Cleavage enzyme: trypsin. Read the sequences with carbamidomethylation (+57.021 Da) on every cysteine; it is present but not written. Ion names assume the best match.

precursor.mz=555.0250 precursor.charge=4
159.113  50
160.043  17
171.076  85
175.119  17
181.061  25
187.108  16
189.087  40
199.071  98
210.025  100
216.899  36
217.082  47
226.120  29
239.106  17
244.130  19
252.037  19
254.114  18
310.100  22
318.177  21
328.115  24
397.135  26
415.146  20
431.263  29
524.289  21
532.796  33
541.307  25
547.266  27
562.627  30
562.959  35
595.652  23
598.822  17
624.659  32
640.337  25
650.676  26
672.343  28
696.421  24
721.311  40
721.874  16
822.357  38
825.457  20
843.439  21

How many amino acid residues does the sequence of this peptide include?
It contains 19 residues.

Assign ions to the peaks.
y2-NH3 (187.108), a2 (189.087), b2-H2O (199.071), b2 (217.082), int DK (244.130), y3 (318.177), b3-H2O (328.115), b4-H2O (415.146), y4 (431.263), y13 3+ (524.289), y9-NH3 2+ (532.796), y9 2+ (541.307), y14 3+ (562.627), y14 3+ iso1 (562.959), y15 3+ (595.652), y10 2+ (598.822), y16 3+ (624.659), y11 2+ (672.343), y6 (696.421), y12 2+ (721.874), y7 (825.457), y14 2+ (843.439)

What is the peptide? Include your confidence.
ESESVDKVM[+15.9949]DQKEHKLNGK
Match probability: 99%
Also possible: none in contention

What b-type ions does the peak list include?
b2.

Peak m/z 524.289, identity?
That peak, m/z 524.289, is y13 3+: the last 13 residues (KVMDQKEHKLNGK), charge 3+.

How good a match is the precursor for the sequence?
The error is -1.5 ppm relative to the theoretical m/z of 555.0259.

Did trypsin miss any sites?
3 skipped, after K7, K12 and K15.